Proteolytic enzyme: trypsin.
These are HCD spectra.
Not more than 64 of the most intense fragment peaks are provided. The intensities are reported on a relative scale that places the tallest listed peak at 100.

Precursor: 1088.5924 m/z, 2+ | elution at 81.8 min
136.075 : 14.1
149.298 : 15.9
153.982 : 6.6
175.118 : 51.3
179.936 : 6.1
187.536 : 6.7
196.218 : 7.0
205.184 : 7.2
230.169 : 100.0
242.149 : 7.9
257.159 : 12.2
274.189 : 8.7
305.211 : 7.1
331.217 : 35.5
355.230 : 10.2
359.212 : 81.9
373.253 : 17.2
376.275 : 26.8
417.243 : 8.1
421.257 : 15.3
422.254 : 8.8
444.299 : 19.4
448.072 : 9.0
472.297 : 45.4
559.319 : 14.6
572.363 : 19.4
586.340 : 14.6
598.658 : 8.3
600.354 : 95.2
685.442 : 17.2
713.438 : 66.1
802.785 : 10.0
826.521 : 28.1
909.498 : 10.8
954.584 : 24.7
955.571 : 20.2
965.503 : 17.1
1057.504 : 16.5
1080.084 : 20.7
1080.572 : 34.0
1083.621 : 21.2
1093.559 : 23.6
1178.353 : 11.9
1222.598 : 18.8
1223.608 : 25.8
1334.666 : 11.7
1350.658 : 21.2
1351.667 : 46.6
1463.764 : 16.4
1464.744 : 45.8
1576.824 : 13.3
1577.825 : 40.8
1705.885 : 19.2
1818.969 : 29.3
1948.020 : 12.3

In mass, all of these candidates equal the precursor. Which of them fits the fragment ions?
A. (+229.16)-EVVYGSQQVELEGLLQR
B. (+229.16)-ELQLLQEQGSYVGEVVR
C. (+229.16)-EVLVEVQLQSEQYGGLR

B
A count of matched b and y ions gives 3 for A, 17 for B and 3 for C.

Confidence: almost certain
Ions assigned: 230.169 intact tag | 600.354 b3 | 359.212 b1 | 713.438 b4 | 175.118 y1 | 472.297 b2 | 331.217 a1 | 826.521 b5 | 1223.608 y11 isotope | 954.584 b6 | 1093.559 y10 | 1350.658 y12 | 1083.621 b7 | 1080.084 precursor-NH3²⁺ | 444.299 a2 | 572.363 a3 | 1222.598 y11 | 373.253 y3 | 685.442 a4 | 965.503 y9 | 559.319 y5 | 136.075 imm. Y | 1576.824 y14 | 257.159 y2-NH3 | 909.498 y16²⁺ | 274.189 y2 | 242.149 internal LQ